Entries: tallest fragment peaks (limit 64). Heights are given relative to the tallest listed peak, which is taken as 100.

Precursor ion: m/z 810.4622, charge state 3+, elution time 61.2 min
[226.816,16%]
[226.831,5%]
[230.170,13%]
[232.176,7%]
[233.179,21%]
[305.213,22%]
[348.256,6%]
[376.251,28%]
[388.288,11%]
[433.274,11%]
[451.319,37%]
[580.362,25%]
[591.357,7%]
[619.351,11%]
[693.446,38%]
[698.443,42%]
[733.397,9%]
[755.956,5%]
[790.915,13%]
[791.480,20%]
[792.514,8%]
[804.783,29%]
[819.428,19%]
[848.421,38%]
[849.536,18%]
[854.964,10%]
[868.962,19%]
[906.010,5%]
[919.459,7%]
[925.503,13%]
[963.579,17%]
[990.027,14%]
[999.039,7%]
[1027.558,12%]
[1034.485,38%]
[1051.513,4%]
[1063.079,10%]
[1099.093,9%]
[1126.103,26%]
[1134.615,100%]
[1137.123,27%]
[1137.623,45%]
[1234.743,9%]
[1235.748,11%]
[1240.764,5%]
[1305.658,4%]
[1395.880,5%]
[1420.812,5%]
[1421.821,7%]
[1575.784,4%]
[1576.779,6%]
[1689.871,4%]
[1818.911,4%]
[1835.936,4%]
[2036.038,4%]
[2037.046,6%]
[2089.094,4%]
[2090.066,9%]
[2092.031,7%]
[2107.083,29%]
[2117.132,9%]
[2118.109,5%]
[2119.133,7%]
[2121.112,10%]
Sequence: [TMTpro]-AGWNDADK[TMTpro]NGVLEK[TMTpro]
Confidence in the match: 0.90
Modifications: a TMTpro tag on the N-terminus, a TMTpro tag on K8 and a TMTpro tag on K14
Formula: C89[13C]21H176N22[15N]6O32
Explained intensity: 53%
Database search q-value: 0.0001
Matched peaks: {"y1": 451.319, "y2": 580.362, "y3": 693.446, "y4": 792.514, "y5": 849.536, "y6": 963.579, "y7": 1395.880, "y7^2": 698.443, "y8^2": 755.956, "y9^2": 791.480, "y11^2": 906.010, "y13^2": 1027.558, "b1": 376.251, "b2": 433.274, "b3": 619.351, "b4": 733.397, "b5": 848.421, "b6": 919.459, "b7": 1034.485, "b9^2": 790.915, "b10^2": 819.428, "b11^2": 868.962, "b12^2": 925.503, "b13^2": 990.027, "a1": 348.256, "a3": 591.357, "precursor-NH3^3": 804.783, "tag ion": 305.213}

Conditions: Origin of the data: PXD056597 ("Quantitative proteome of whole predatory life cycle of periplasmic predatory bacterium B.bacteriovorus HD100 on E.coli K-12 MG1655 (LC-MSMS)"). The sample derives from Bdellovibrio bacteriovorus HD100. Sample conditions: strain: HD100 and K-12 MG1655; material: cell pellet; genotype: wild type; medium: Ca/HEPES buffer. The protease here was trypsin. Mass spectrometer used: Orbitrap Fusion Lumos.